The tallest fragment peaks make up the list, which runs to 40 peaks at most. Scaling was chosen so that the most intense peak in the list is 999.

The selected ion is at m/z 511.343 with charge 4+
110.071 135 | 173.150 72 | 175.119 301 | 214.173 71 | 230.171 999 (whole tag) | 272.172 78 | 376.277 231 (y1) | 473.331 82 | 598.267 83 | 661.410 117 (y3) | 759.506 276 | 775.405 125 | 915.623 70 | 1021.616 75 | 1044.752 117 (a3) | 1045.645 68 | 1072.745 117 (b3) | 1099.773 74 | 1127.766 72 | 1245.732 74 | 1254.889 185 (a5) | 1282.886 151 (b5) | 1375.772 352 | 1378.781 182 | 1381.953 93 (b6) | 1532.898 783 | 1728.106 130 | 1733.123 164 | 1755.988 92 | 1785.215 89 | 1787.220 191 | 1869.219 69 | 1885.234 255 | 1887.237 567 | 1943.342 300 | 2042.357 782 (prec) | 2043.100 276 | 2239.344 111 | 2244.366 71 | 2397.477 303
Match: [TMT6plex]-QK[TMT6plex]K[TMT6plex]PLVGK[Succinyl]K[TMT6plex]
Assignment confidence: 40%
Next best: none
Observed mass: 2041.343 Da

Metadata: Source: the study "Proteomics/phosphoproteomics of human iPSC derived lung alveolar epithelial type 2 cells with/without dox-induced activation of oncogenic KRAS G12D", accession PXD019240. This one is from Homo sapiens. Experimental condition: strain: iPSC line with NKX2-1 GFP and SFTPC tdTomato reporters; material: iPSC-derived alveolar epithelial type 2 cells; genotype: doxycycline-inducible KRAS G12D in AAVS1; extract: whole proteome; tmt mix: doxycycline vs vehicle. The digest was prepared with trypsin. Analysis was carried out on Q Exactive HF-X. Fragment peaks have been charge-reduced to 1+ wherever their charge could be determined.